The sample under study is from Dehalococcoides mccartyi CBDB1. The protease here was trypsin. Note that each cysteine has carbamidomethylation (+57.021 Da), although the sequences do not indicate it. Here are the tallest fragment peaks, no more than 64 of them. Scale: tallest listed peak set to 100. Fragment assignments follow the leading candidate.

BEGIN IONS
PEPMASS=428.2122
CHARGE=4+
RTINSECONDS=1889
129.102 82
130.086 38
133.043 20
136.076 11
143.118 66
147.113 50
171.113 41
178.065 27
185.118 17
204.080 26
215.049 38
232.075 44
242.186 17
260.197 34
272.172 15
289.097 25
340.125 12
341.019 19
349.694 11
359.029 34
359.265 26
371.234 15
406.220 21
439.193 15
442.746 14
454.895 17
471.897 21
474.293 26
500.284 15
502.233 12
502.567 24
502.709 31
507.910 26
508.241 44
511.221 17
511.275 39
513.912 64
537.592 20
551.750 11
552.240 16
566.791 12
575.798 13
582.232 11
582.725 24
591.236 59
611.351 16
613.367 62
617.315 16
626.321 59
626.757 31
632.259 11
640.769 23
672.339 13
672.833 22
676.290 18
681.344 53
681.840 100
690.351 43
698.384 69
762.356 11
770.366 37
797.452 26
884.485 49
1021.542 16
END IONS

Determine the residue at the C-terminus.
Lysine, written K.

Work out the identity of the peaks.
681.840: y12-NH3²⁺ | 129.102: y1-H2O | 698.384: y6 | 143.118: a2 | 513.912: y13³⁺ | 626.321: y11²⁺ | 147.113: y1 | 884.485: y8 | 232.075: internal-AC | 690.351: y12²⁺ | 171.113: b2 | 511.275: y9²⁺ | 130.086: y1-NH3 | 770.366: y13²⁺ | 260.197: y2 | 204.080: internal-AC-CO | 797.452: y7 | 474.293: y4 | 359.265: y3 | 289.097: internal-CQ | 133.043: immonium C(cam) | 537.592: y14³⁺ | 676.290: b12²⁺ | 242.186: y2-H2O | 1021.542: y9 | 617.315: y11-H2O²⁺ | 611.351: y5 | 439.193: internal-VSHD | 442.746: y8²⁺ | 575.798: y10²⁺ | 566.791: y10-H2O²⁺ | 340.125: internal-SHD | 349.694: y6²⁺

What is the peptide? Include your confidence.
VACQTEHSVSHDVIK [0.99]

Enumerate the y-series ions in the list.
y1, y2, y3, y4, y5, y6, y7, y8, y9, y10, y11, y12, y13 and y14.

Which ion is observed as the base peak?
The m/z 681.840 peak is y12-NH3²⁺, meaning the last 12 residues (QTEHSVSHDVIK), charge 2+ after loss of ammonia.